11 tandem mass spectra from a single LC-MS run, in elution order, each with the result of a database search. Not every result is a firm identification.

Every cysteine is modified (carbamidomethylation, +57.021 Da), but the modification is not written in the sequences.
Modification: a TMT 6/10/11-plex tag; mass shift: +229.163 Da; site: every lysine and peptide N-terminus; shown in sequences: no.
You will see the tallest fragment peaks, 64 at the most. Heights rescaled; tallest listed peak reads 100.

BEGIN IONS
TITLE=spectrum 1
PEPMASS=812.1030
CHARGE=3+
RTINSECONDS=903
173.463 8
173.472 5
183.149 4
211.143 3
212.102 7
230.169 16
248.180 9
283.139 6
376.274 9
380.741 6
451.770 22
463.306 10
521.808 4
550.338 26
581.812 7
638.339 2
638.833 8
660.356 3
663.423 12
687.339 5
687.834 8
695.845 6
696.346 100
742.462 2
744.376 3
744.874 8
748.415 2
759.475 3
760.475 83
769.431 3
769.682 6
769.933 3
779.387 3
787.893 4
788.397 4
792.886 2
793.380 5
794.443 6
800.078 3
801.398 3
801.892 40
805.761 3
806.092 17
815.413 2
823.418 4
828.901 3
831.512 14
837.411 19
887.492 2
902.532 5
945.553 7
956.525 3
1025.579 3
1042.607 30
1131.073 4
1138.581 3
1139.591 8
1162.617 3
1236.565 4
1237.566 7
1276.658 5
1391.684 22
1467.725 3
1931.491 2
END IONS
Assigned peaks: y1 +K 376.274, y2 +S 463.306, y3 +S 550.338, y4 +L 663.423, y5 +P 760.475, y5^2 380.741, y6 +A 831.512, y7 +N 945.553, y8 +P 1042.607, y8^2 521.808, b4 902.532, b4^2 451.770, b6 +ME 1162.617, b6^2 581.812, b7 +N 1276.658, b7^2 638.833, b8 +D 1391.684, b8^2 696.346, b9^2 +P 744.874, b10^2 +N 801.892, b11^2 +A 837.411, y5-H2O 742.462, y8-NH3 1025.579, b8-H2O^2 687.339, b8-NH3^2 687.834, b10-H2O^2 792.886, b10-NH3^2 793.380, b11-NH3^2 828.901, precursor-H2O^3 805.761, precursor-NH3^3 806.092, PL-CO internal 183.149, PL internal 211.143, PN internal 212.102, PNA internal 283.139, whole tag 230.169
Potential peptides:
#1 AKEDMENDPNAPLSSK selected as M+1: 99%

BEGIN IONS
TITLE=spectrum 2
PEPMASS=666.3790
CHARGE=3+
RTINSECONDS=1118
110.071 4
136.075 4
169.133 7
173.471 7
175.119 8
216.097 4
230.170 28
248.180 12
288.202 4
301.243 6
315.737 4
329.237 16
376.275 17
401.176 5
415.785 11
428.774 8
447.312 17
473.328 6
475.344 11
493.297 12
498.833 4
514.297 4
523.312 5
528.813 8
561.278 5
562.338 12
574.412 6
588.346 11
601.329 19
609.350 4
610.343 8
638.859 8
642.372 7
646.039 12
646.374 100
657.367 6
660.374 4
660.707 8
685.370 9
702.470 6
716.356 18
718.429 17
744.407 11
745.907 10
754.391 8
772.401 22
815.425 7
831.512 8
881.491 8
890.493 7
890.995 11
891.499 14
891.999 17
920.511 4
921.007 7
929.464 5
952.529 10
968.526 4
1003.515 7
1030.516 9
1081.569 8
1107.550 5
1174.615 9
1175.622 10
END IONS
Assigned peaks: nothing assigned
Potential peptides: not identified

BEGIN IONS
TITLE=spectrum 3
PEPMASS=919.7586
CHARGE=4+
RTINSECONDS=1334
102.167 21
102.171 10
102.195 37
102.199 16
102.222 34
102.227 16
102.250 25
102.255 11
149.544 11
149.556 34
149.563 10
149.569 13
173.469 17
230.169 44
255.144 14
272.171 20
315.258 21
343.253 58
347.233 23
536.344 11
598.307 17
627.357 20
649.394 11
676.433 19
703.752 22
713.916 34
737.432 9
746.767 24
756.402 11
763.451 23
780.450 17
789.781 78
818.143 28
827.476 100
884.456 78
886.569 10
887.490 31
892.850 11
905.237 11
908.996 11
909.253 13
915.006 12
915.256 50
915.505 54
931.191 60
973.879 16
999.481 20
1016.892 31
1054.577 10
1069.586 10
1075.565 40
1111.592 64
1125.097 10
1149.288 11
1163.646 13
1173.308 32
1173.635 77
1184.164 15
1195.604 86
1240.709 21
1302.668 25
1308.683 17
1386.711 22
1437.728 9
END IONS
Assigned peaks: y2 +PR 272.171, y5 +IQN 627.357, y6 +E 756.402, y7 +Q 884.456, y8 +D 999.481, y10 +PV 1195.604, y10^2 598.307, y11 +L 1308.683, y12 +E 1437.728, y16^2 1075.565, y17^2 +V 1125.097, y20^2 +PEE 1302.668, y22^2 +PA 1386.711, y27^3 1111.592, b1 +L 343.253, b4^2 +PPR 347.233, b8^2 536.344, b10^2 +PE 649.394, b11^2 +E 713.916, b12^2 +V 763.451, b15^3 +PKE 703.752, b16^3 +E 746.767, b17^2 +E 1184.164, b17^3 789.781, b18^2 +L 1240.709, b18^3 827.476, b20^3 +PV 892.850, b21^3 +D 931.191, b22^3 +Q 973.879, b23^3 +E 1016.892, b24^3 +I 1054.577, y2-NH3 255.144, b4-NH3 676.433, b6-NH3 886.569, a1 315.258, precursor-H2O^4 915.006, precursor-NH3^4 915.256, whole tag 230.169, precursor-NH3^4 iso1 915.505
Potential peptides:
#1 LPPRPIPAPEEVPKEEELPVDQEIQNPR selected as M+1: 99%

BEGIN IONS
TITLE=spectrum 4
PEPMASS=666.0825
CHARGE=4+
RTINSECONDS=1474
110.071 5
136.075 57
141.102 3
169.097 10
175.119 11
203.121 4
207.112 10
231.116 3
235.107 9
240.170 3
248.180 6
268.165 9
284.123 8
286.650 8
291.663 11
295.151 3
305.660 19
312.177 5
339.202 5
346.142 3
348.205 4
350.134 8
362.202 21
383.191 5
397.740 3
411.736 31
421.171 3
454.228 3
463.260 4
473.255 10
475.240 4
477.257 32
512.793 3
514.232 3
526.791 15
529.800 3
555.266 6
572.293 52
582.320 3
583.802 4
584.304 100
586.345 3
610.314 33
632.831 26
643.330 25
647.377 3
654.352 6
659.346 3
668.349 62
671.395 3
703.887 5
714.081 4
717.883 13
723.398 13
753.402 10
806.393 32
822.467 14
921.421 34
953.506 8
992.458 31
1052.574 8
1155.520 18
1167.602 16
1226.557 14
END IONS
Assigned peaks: y1 +R 175.119, y2 +H 312.177, y3 +Y 475.240, y4 +P 572.293, y4^2 286.650, y5 +A 643.330, y6 +Y 806.393, y7 +D 921.421, y8 +A 992.458, y9 +Y 1155.520, y10 +A 1226.557, b2 +QD 473.255, b3 +H 610.314, b3^2 305.660, b4 +I 723.398, b4^2 362.202, b5 +V 822.467, b5^2 411.736, b6 +M 953.506, b6^2 477.257, b7 +V 1052.574, b7^2 526.791, b8 +D 1167.602, b8^2 584.304, b9^2 +P 632.831, b10^2 +A 668.349, b11^2 +V 717.883, b12^2 +A 753.402, y2-NH3 295.151, y4-NH3 555.266, b10-H2O^2 659.346, a3 582.320, PA-CO internal 141.102, PA internal 169.097, VM-CO internal 203.121, AY-CO internal 207.112, VM internal 231.116, AY internal 235.107, PAV internal 268.165, DPA internal 284.123, PAVA internal 339.202, MVD internal 346.142, YAD internal 350.134, VDPA internal 383.191, AYAD internal 421.171, imm. H 110.071, imm. Y 136.075
Potential peptides:
#1 QDHIVMVDPAVAYADYAPYHR selected as M+1: 99%

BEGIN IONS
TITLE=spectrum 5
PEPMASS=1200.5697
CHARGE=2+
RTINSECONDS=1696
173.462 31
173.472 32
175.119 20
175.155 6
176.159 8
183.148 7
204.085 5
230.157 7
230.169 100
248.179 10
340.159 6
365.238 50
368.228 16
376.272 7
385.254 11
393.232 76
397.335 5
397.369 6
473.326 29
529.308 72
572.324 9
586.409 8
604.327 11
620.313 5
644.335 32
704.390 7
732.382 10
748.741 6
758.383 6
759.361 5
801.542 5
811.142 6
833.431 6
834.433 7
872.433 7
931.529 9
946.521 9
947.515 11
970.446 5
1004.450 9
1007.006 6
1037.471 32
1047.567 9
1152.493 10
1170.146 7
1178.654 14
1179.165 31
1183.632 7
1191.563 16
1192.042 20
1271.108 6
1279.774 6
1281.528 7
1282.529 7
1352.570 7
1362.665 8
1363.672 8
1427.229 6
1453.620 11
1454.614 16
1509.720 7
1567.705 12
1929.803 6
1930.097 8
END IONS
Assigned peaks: y1 +R 175.119, y3 +PI 385.254, y5 +GS 529.308, y6 +D 644.335, y7 +D 759.361, y9 +FM 1037.471, y10 +D 1152.493, y11 +E 1281.528, y12 +A 1352.570, y13 +T 1453.620, b1 +Y 393.232, b3 +PN 604.327, b4 +Q 732.382, b5 +T 833.431, b6 +L 946.521, b7 +T 1047.567, b10 +AED 1362.665, b11 +F 1509.720, y3-NH3 368.228, a1 365.238, a4 704.390, precursor-NH3^2 1191.563, PNQ internal 340.159, whole tag 230.169, b5 iso1 834.433, y11 iso1 1282.529, b10 iso1 1363.672, y13 iso1 1454.614
Potential peptides:
#1 YPNQTLTAEDFMDDGSPIR selected as M+1: 99%

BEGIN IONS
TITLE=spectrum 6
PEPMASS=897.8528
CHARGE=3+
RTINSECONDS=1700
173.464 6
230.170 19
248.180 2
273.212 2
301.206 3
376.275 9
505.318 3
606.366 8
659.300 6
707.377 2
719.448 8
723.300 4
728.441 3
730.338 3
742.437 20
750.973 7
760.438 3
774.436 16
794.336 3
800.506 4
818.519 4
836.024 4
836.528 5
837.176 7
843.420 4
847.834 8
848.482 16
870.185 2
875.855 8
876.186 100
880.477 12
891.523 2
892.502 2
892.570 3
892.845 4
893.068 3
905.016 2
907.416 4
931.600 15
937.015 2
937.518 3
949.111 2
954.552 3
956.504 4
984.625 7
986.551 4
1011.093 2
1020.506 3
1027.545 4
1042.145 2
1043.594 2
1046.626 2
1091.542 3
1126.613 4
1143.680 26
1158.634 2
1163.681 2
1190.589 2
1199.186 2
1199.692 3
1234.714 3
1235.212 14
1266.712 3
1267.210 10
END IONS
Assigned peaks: y1 +K 376.275, y2 +E 505.318, y3 +T 606.366, y4 +I 719.448, y5 +V 818.519, y6 +L 931.600, y7 +D 1046.626, y8 +P 1143.680, y9^2 +K 750.973, y10^2 +V 800.506, y11^2 +A 836.024, y12^2 +L 892.570, y13^2 +I 949.111, y14^2 +A 984.625, y15^2 +D 1042.145, b1 +A 301.206, b4 +M[Oxidation]CD 723.300, b5 +A 794.336, b6 +I 907.416, b7 +L 1020.506, b8 +A 1091.542, b10^2 +VK 774.436, b12^2 +PD 880.477, b13^2 +L 937.015, b14^2 +V 986.551, b4-CH4SO 659.300, b5-CH4SO 730.338, b6-CH4SO 843.420, b7-CH4SO 956.504, b8-CH4SO 1027.545, b9-CH4SO 1126.613, a1 273.212, precursor-CH4SO^3 876.186, precursor-H2O^3 891.523, whole tag 230.170, y11^2 iso1 836.528, y12^2 iso1 893.068, b13^2 iso1 937.518
Potential peptides:
#1 AM[Oxidation]CDAILAVKPDLVITEK selected as M+1: 99%

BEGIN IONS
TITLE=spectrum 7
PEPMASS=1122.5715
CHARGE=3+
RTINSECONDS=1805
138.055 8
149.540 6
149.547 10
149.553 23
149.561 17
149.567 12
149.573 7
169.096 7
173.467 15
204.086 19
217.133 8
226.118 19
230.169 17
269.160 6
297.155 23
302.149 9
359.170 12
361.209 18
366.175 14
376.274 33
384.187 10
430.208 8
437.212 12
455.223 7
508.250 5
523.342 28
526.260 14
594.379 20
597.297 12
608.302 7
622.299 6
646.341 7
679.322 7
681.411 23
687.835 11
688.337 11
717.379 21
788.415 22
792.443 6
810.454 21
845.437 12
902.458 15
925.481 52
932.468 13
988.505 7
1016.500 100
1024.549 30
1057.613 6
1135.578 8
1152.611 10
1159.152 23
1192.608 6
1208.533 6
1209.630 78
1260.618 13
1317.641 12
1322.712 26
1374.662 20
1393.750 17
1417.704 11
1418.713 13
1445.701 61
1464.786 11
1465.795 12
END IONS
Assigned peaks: y1 +K 376.274, y2 +F 523.342, y3 +A 594.379, y4 +S 681.411, y5 +E 810.454, y6 +D 925.481, y7 +V 1024.549, y8 +Q 1152.611, y9 +G 1209.630, y10 +L 1322.712, y11 +A 1393.750, y12 +A 1464.786, b1 +M 361.209, b4 +PST 646.341, b5 +A 717.379, b6 +A 788.415, b7 +G 845.437, b8 +G 902.458, b9 +N 1016.500, b11 +PF 1260.618, b12 +G 1317.641, b13 +G 1374.662, b14 +A 1445.701, y5-H2O 792.443, y8-NH3 1135.578, y9-NH3 1192.608, a9 988.505, a14 1417.704, AP internal 169.096, GAP internal 226.118, GAPA internal 297.155, PFG internal 302.149, NPF internal 359.170, PAGAS internal 384.187, PFGGA internal 430.208, PAGASA internal 455.223, whole tag 230.169, a14 iso1 1418.713, y12 iso1 1465.795
Potential peptides:
#1 MPSTAAGGNPFGGAPAGASAAALGQVDESAFK selected as M+2: 99%

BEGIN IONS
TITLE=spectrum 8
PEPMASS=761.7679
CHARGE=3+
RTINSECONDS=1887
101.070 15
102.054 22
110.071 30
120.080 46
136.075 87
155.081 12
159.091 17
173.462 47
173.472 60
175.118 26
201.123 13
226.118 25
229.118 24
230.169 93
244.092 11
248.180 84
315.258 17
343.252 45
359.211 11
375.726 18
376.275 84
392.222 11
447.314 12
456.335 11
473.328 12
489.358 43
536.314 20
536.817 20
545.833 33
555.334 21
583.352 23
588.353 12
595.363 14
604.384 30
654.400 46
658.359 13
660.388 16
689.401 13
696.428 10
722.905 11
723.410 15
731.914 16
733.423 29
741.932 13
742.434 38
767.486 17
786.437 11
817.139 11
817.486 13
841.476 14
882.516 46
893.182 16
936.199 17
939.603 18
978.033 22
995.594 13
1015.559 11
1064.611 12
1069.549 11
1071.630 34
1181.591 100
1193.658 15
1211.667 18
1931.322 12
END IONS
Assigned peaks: y1 +K 376.275, y2 +L 489.358, y3 +N[Deamidated] 604.384, y4 +E 733.423, y8 1071.630, y8^2 536.314, b1 +E 359.211, b3 +PV 555.334, b4 +V 654.400, b5 +I 767.486, b6 +D 882.516, b7 +L 995.594, b9 +SE 1211.667, b8-H2O 1064.611, b9-H2O 1193.658, PGA internal 226.118, imm. E 102.054, whole tag 230.169, y8^2 iso1 536.817
Potential peptides:
#1 EPVVIDLSEPGALEN[Deamidated]LK selected as M+1: 90%

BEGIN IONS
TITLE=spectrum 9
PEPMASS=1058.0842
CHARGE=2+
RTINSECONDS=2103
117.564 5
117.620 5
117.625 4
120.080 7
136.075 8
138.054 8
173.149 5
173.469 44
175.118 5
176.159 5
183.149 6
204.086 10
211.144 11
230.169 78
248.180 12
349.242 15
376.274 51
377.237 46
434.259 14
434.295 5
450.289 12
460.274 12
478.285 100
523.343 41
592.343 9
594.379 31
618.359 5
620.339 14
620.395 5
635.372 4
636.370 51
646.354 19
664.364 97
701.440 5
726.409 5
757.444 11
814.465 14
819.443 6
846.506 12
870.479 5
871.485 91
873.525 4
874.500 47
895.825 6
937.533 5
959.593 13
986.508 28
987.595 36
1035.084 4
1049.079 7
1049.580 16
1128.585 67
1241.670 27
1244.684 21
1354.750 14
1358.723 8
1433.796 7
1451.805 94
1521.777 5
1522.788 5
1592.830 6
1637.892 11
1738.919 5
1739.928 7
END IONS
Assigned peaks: y1 +K 376.274, y2 +F 523.343, y3 +A 594.379, y4 +Y 757.444, y5 +G 814.465, y6 +G 871.485, y7 +D 986.508, y9 +AA 1128.585, y10 +I 1241.670, y11 +L 1354.750, y12 +P 1451.805, y12^2 726.409, y13 +W 1637.892, y13^2 819.443, y14 +T 1738.919, b1 +F 377.237, b2 +T 478.285, b3 +W 664.364, b5 +PL 874.500, b6 +I 987.595, b9 +AAD 1244.684, b11 +GG 1358.723, b12 +Y 1521.777, b13 +A 1592.830, y12-H2O 1433.796, b2-H2O 460.274, b3-H2O 646.354, a1 349.242, a2 450.289, a3 636.370, a5 846.506, a6 959.593, precursor-H2O^2 1049.079, precursor-NH3^2 1049.580, PL-CO internal 183.149, PL internal 211.144, imm. F 120.080, imm. Y 136.075, whole tag 230.169, b12 iso1 1522.788, y14 iso1 1739.928
Potential peptides:
#1 FTWPLIAADGGYAFK: 99%
Precursor mass error: -3.2 ppm
Specificity: one end was not made by the enzyme

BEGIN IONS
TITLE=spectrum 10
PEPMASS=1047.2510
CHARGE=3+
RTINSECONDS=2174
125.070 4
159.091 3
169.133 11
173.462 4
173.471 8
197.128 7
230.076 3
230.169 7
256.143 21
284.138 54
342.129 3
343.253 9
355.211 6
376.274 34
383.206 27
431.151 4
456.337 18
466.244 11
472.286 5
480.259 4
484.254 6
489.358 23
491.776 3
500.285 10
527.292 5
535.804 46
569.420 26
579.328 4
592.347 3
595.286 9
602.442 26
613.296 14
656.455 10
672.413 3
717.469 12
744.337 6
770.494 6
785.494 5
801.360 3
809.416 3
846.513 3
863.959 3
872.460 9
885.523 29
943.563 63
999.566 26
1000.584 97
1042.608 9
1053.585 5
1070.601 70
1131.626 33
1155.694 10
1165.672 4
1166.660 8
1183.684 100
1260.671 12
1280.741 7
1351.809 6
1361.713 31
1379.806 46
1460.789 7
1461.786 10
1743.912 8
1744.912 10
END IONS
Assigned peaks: y1 +K 376.274, y2 +L 489.358, y3 +L 602.442, y4 +D 717.469, y5 +E 846.513, y6 +P 943.563, y6^2 472.286, y7 +G 1000.584, y8 +M 1131.626, y9 +E 1260.671, y10 +T 1361.713, y11 +V 1460.789, b1 +I 343.253, b2 +I 456.337, b3 +L 569.420, b4 +S 656.455, b5 +N 770.494, b6 +D 885.523, b7 +N 999.566, b8 +A 1070.601, b9 +L 1183.684, b10 +P 1280.741, b11 +V 1379.806, b9-H2O 1165.672, b9-NH3 1166.660, a8 1042.608, a9 1155.694, a11 1351.809, PV-CO internal 169.133, PV internal 197.128, ND internal 230.076, PED internal 342.129, SNDN internal 431.151, imm. W 159.091, whole tag 230.169, y11 iso1 1461.786
Potential peptides:
#1 IILSNDNALPVPW[Oxidation]VTEMGPEDLLK selected as M+1: 80%
#2 IILSNDNALPVP[Oxidation]WVTEMGPEDLLK selected as M+1: 10%

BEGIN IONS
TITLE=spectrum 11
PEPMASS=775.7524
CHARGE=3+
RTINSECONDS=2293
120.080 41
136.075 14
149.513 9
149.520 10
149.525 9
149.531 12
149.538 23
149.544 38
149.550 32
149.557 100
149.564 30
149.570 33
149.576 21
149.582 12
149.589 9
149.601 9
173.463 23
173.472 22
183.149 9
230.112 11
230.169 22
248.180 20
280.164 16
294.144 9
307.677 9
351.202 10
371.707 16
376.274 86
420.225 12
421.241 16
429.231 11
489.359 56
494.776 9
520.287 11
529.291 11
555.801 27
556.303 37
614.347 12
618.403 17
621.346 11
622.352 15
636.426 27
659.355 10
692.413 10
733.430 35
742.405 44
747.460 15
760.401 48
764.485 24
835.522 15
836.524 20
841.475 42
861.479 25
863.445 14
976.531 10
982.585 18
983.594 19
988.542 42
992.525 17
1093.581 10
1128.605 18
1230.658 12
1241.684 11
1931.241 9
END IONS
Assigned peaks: y1 +K 376.274, y2 +L 489.359, y3 +E 618.403, y4 +N[Deamidated] 733.430, y5 +Q 861.479, y6 +M 992.525, y7 +T 1093.581, b3 +TPW 614.347, b4 +Q 742.405, b5 +V 841.475, b6 +F 988.542, b8 +IE 1230.658, y9-H2O^2 659.355, imm. F 120.080, whole tag 230.169
Potential peptides:
#1 TPWQVFIETMQN[Deamidated]ELK selected as M+2: 90%

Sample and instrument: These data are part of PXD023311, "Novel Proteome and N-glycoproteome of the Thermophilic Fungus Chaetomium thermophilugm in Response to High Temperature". The sample was sourced from Thermochaetoides thermophila. Conditions of this sample: strain: CGMCC 3.17990; material: mycelium; medium: CCM medium; time: 3 days growth; temperature: 30, 50 and 55 °C mixed in one TMT set; fraction: 8. The enzyme used for digestion was trypsin. MS instrument: Q Exactive Plus | fragmentation: HCD.